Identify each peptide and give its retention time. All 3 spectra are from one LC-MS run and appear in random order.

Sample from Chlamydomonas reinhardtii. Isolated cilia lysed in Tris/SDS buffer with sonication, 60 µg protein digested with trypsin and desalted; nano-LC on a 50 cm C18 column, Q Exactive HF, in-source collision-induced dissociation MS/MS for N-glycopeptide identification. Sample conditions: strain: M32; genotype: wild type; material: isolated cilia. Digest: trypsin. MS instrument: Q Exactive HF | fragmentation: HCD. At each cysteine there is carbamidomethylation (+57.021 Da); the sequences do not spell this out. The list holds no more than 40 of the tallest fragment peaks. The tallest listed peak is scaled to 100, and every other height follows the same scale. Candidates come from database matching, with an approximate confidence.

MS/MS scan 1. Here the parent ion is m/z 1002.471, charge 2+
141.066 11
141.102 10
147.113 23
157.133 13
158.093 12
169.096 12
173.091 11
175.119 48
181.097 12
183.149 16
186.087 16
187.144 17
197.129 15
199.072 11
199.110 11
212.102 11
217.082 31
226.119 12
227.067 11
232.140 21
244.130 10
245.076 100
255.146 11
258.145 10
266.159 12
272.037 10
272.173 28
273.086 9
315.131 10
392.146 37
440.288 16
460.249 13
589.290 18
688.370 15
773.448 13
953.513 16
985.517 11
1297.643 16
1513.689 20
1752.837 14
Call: DEFVSEQSEHKVEVEGR (0.99)
Fragment matches: 175.119 y1, 232.140 y2, 460.249 y4, 589.290 y5, 688.370 y6, 953.513 y8, 1297.643 y11, 245.076 b2, 392.146 b3, 158.093 y1-NH3, 227.067 b2-H2O, 217.082 a2, 266.159 internal HK
Elution time: 155.4 minutes

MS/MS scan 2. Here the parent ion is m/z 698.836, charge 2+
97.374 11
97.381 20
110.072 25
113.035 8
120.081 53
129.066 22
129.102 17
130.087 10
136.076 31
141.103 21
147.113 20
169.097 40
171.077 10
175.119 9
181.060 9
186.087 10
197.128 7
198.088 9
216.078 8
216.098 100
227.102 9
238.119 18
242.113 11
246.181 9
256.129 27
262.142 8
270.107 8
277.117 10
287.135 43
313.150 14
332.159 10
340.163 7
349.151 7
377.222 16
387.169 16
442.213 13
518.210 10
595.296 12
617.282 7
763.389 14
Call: TNAAFEPASMMVK (0.99)
Fragment matches: 147.113 y1, 246.181 y2, 377.222 y3, 595.296 y5, 763.389 y7, 216.098 b2, 287.135 b3, 129.102 y1-H2O, 130.087 y1-NH3, 198.088 b2-H2O, 270.107 b3-NH3, 340.163 b4-H2O, 141.103 internal PA-CO, 169.097 internal PA, 186.087 internal NA, 227.102 internal EP, 238.119 internal PAS-H2O, 256.129 internal PAS, 277.117 internal FE, 387.169 internal PASM, 518.210 internal PASMM, 617.282 internal PASMMV, 120.081 F immonium
Elution time: 157.3 minutes

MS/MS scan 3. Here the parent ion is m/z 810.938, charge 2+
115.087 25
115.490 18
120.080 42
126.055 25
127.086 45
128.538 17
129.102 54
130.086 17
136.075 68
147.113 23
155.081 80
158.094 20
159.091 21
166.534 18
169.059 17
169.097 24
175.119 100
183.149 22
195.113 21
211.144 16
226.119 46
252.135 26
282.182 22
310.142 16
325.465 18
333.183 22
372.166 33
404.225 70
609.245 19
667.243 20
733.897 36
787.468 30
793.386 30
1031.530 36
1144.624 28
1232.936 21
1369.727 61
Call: PGPPQLDEELLVASR (0.99)
Fragment matches: 175.119 y1, 333.183 y3, 787.468 y7, 1031.530 y9, 1144.624 y10, 1369.727 y12, 733.897 y13 2+, 155.081 b2, 252.135 b3, 158.094 y1-NH3, 127.086 a2, 195.113 internal PP, 226.119 internal PQ
Elution time: 135.8 minutes